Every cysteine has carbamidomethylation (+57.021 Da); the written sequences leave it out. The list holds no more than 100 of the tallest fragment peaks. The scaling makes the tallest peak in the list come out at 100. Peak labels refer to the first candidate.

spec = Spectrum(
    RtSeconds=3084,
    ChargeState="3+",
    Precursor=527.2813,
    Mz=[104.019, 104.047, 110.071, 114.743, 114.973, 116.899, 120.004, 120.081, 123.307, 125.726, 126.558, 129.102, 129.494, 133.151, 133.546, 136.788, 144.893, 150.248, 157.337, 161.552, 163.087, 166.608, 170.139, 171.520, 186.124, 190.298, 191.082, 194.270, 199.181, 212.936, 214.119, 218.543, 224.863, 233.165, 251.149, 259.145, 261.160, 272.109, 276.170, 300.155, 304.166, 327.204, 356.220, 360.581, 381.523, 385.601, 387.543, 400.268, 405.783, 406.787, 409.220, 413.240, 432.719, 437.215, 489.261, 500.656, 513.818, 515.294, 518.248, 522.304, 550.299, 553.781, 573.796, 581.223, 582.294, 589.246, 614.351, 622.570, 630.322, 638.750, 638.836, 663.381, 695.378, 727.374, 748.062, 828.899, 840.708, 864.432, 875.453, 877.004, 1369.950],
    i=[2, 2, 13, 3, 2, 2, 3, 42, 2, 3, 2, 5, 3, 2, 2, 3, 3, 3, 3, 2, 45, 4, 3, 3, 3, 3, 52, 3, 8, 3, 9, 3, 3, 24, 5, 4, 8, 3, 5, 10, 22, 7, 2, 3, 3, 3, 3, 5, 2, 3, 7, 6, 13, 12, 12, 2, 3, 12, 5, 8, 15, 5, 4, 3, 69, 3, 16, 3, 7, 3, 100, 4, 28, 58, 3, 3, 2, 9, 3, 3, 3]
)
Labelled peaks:
imm H: 110.071
imm F: 120.081
y1-H2O: 129.102
a1: 163.087
b1: 191.082
internal-LH: 251.149
a2: 276.170
internal-IGE: 300.155
b2: 304.166
y3: 400.268
internal-IIGE: 413.240
y7(2+): 432.719
internal-GELH: 437.215
y8(2+): 489.261
y4: 515.294
y9(2+): 553.781
y10(2+): 582.294
y5: 630.322
y11(2+): 638.836
y12(2+): 695.378
y6: 727.374
y7: 864.432
Rank 1: [Carbamyl]-FIIGELHPDDRPK
Probability: 99%
Elemental formula: C71H110N20O21 | Monoisotopic mass: 1578.8154 Da | Mass error: +4.2 ppm | Explained intensity: 68% | Bond coverage: 10 of 12 | Taxon: Homo sapiens | Neutral mass: 1578.822 Da | Order not fixed by the main ion series: R11-K13

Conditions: The sample was prepared from Homo sapiens. Experimental condition: clinical group: histologically normal; time: adult; material: lung; extract: basic reversed-phase peptide fractionation; method: basic reversed-phase fractionation, LTQ Orbitrap Velos; fraction: 19. The data were collected using HCD fragmentation.